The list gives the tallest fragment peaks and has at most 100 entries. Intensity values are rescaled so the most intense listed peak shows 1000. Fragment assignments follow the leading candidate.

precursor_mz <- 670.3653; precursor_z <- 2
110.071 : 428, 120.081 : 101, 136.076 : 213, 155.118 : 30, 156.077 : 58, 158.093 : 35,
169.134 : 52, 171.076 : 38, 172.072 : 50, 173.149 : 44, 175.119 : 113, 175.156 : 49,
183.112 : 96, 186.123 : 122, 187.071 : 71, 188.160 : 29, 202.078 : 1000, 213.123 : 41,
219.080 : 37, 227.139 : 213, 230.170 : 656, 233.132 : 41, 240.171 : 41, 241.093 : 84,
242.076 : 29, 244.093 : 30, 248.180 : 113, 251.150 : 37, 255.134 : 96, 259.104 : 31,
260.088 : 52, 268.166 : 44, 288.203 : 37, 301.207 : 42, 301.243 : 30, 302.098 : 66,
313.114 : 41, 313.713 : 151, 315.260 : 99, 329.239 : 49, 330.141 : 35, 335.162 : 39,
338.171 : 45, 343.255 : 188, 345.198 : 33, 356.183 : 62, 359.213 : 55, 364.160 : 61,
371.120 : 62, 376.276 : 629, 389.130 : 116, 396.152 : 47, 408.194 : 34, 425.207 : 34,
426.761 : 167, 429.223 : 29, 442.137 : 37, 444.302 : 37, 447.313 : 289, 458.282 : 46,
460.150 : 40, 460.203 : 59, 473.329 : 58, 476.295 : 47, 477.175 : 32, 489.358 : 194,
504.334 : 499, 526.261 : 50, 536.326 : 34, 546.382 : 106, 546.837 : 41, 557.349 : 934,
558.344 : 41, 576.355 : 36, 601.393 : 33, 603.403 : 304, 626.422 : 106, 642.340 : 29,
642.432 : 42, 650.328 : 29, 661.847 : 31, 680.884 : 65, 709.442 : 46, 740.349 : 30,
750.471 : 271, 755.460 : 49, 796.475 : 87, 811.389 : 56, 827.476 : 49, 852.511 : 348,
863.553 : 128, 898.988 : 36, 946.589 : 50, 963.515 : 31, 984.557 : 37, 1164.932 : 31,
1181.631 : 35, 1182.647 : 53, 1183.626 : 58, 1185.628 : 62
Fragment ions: y1 +K(tmt) (376.276), y2 +A (447.313), y3 +G (504.334), y4 +V (603.403), y5 +F (750.471), y6 +L (863.553), b2 +NG (172.072), b3 +S (259.104), b4 +A (330.141), b5 +M(ox) (477.175), y7-CH4SO (946.589), b3-H2O (241.093), b3-NH3 (242.076), b4-NH3 (313.114), b5-NH3 (460.150), b6-CH4SO (526.261), prec-NH3²⁺ (661.847), internal M(ox)LF (408.194), imm F (120.081), tag ion (230.170)
Proposed peptide: NGSAM(ox)LFVGAK(tmt) 0.99
Mods: oxidation on M5 and a TMT 6/10/11-plex tag on K11
Mass error: -0.6 ppm
Bond coverage: 9 of 10
Order not fixed by the main ion series: N1-G2

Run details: The biological source of the sample is Chryseobacterium sp. P567. Conditions of this sample: strain: WX1; material: cells; time: 24 h; medium: doxycycline degradation medium. Cleavage enzyme: trypsin. These are HCD spectra acquired on Orbitrap Exploris 480.